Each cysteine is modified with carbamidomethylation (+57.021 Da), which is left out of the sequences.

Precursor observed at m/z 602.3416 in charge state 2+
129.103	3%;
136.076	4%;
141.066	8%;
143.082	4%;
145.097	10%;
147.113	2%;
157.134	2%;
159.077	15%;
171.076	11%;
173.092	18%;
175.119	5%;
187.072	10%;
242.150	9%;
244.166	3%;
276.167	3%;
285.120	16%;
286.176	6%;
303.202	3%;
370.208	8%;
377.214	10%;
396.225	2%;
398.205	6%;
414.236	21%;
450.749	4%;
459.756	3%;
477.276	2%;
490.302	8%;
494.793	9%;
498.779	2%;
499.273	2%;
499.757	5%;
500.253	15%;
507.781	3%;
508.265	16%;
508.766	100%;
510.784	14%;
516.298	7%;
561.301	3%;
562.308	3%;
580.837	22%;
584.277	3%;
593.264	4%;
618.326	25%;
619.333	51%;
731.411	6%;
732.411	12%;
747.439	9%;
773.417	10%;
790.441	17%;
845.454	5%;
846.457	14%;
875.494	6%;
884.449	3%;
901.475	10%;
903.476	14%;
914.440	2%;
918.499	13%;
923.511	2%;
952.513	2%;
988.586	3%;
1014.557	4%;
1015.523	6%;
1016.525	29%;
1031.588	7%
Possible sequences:
1. TALQK(+43.01)EITTR [90%]
Calculated monoisotopic mass: 1202.6619 Da
Mass error: +5.6 ppm
Share of listed intensity explained: 32%
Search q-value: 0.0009
Protein match: Epithelial cell adhesion molecule (EPCAM, P16422)
Protein positions: 164-173
Species: Homo sapiens
Neutral mass: 1202.669 Da
Residues whose order the peaks leave open: T1-A2
Fragment assignments:
y(5): 619.33
b(4): 414.24
b(2): 173.09
y(6): 790.44
y(7): 918.50
y(6)-NH3: 773.42
y(7)-NH3: 901.48
a(2): 145.10
y(3): 377.21
y(4): 490.30
y(8)++: 516.30
y(8): 1031.59
b(3): 286.18
y(1): 175.12
y(8)-NH3: 1014.56
y(7)-H2O++: 450.75
y(7)++: 459.76
y(2): 276.17
y(8)-NH3++: 507.78
b(4)-H2O: 396.23

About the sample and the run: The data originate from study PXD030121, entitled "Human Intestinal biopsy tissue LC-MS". Taxonomy: Homo sapiens. Sample conditions: material: colon biopsy tissue; clinical group: severe ulcerative colitis; treatment: none (no infliximab history). The peptides come from proteins digested with trypsin. Instrument: Orbitrap Exploris 480 (fragmentation by HCD).